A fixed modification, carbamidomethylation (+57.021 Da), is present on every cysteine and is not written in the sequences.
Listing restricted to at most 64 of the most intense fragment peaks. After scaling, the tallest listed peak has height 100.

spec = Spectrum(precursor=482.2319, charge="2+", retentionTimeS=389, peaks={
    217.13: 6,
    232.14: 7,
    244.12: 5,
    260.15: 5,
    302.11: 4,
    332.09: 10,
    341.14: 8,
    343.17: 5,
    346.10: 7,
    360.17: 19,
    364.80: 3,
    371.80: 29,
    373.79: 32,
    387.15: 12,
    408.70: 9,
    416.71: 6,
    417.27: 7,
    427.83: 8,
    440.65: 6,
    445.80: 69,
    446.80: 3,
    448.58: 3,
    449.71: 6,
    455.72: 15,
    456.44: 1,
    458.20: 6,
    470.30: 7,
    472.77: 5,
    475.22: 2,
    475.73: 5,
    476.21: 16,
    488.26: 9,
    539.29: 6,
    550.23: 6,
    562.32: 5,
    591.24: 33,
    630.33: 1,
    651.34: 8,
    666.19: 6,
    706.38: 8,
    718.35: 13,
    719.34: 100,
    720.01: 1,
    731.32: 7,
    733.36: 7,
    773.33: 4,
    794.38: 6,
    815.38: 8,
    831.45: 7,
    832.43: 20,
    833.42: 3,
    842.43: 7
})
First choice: MLKDDQ[Deamidated]GR, 98%
Formula: C38H66N12O15S
Calculated mass: 962.4491 Da
Matched intensity: 39%
Protein: TonB-linked outer membrane protein, SusC/RagA family (SAMN05444388_10228, A0A1M5IBV6)
Residues: 811-818
Protein's organism: Flavobacterium johnsoniae
Order not fixed by the main ion series: D5-Q6, G7-R8
Peaks accounted for:
232.14 → y_2
476.21 → y_4
591.24 → y_5
719.34 → y_6
360.17 → y_6++
832.43 → y_7
416.71 → y_7++
488.26 → b_4
343.17 → y_3-H2O
458.20 → y_4-H2O
815.38 → y_7-NH3

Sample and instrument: Origin (species): Flavobacterium johnsoniae. Proteolytic enzyme: trypsin. Mass spectrometer used: timsTOF Pro.